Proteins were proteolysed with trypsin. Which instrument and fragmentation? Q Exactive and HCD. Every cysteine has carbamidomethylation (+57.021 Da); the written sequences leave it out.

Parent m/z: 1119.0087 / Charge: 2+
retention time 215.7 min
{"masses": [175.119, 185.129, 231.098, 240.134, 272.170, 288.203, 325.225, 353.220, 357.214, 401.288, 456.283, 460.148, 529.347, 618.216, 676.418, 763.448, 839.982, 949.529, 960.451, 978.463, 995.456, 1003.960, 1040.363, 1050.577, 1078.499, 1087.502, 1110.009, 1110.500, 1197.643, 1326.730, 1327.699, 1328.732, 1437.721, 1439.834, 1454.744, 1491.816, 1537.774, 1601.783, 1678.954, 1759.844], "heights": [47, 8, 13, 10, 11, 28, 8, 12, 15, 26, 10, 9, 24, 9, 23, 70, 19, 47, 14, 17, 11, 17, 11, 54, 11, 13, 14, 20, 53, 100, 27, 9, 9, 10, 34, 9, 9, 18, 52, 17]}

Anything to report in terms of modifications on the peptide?
Yes, modified as follows: oxidation on M7.

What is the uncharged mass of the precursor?
2236.003 Da, which is the difference m/z − 1.00728 multiplied by 2.

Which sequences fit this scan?
TESCGTM[+15.9949]QEFTWSFQLLR [high, 99%]

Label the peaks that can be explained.
763.448 is y6, 1050.577 is y8, 1197.643 is y9, 175.119 is y1, 949.529 is y7, 1454.744 is y11, 288.203 is y2, 401.288 is y3, 529.347 is y4, 676.418 is y5, 1110.500 is prec-NH3^2, 1601.783 is y12, 1003.960 is y16^2, 1759.844 is y14, 1110.009 is prec-H2O^2, 960.451 is y15^2, 231.098 is b2, 1040.363 is b9, 995.456 is y16-NH3^2, 1437.721 is y11-NH3, 1537.774 is y12-CH4SO, 460.148 is b4-H2O, 618.216 is b6-H2O

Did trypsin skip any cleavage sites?
None.

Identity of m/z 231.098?
The signal at m/z 231.098 corresponds to b2, namely the first 2 residues (TE), charge 1+.

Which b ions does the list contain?
b2 and b9.